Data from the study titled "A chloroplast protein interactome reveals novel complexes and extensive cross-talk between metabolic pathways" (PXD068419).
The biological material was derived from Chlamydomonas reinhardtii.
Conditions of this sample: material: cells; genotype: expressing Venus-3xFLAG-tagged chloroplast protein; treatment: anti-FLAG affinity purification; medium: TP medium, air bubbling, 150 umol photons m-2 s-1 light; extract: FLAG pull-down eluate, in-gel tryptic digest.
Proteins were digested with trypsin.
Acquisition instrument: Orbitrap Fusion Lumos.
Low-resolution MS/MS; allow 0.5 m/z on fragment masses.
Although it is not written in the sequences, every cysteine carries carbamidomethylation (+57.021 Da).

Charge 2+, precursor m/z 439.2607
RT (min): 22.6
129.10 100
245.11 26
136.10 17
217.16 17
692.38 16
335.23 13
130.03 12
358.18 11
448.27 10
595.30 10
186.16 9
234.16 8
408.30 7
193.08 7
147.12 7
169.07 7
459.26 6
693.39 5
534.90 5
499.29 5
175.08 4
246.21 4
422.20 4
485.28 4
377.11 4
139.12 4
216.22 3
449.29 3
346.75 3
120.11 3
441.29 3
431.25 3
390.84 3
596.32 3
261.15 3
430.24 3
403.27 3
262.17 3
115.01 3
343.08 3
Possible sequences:
1. GKPFLTSK: 99%
Calculated mass: 876.5069 Da; Precursor error: -0.1 ppm; Backbone bonds with an ion: 6 of 7; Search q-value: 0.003; Neutral mass: 876.507 Da
Peak assignments:
ion	m/z
y1-H2O	129.10
y2-NH3	217.16
y6	692.38
y3	335.23
y4	448.27
y5	595.30
b2	186.16
y2	234.16
y1	147.12
b2-NH3	169.07
y6 iso1	693.39
y4 iso1	449.29
y6(2+)	346.75
imm F	120.11
y4-NH3	431.25
y5 iso1	596.32